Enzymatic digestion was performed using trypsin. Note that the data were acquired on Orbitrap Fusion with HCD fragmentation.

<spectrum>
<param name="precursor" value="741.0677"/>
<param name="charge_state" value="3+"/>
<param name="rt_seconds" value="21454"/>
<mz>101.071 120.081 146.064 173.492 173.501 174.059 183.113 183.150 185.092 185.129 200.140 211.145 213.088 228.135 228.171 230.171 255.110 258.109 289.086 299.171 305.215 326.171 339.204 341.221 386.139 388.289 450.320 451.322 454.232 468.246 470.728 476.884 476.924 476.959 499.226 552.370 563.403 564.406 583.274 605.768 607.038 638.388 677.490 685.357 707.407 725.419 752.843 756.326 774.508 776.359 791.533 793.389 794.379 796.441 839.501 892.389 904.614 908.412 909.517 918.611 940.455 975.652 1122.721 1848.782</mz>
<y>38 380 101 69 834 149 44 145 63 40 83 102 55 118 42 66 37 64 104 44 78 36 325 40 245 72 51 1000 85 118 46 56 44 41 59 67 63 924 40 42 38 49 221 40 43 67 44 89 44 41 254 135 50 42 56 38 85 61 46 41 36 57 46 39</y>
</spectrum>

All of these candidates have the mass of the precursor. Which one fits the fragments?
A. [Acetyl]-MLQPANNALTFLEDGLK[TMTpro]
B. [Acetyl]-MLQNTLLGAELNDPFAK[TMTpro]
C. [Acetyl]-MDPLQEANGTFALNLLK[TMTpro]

Choice C, [Acetyl]-MDPLQEANGTFALNLLK[TMTpro]. Series b and y, matched ions: 3 for A, 3 for B and 12 for C.

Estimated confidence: very high
Fragment ions: 451.322 [y1], 564.406 [y2], 677.490 [y3], 791.533 [y4], 904.614 [y5], 975.652 [y6], 1122.721 [y7], 174.059 [b1], 289.086 [b2], 386.139 [b3], 499.226 [b4], 756.326 [b6], 774.508 [y4-NH3], 146.064 [a1], 183.150 [int PL-CO], 185.092 [int DP-CO], 185.129 [int AL], 200.140 [int LN-CO], 211.145 [int PL], 213.088 [int DP], 228.135 [int LN], 258.109 [int QE], 299.171 [int ALN], 326.171 [int DPL], 339.204 [int PLQ], 341.221 [int LNL], 454.232 [int DPLQ], 468.246 [int PLQE], 101.071 [Imm-Q], 120.081 [Imm-F], 305.215 [intact tag]